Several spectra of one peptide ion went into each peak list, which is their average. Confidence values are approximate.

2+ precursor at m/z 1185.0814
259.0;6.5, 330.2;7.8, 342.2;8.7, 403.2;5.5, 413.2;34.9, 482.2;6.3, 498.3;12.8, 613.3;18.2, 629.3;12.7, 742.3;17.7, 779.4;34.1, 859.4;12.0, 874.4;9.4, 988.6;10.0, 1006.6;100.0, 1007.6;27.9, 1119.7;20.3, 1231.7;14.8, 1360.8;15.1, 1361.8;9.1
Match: VFIMDNC(cam)EELIPEWLSFVK (60%)
Annotated peaks:
m/z 342.2: b3-H2O
m/z 779.4: y6
m/z 988.6: y8-NH3
m/z 1231.7: y10
m/z 1360.8: y11
m/z 1361.8: y11 isotope

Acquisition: Sample origin: Zea mays. Method used for fragmentation: HCD. Fragment m/z values are accurate only to about 0.5.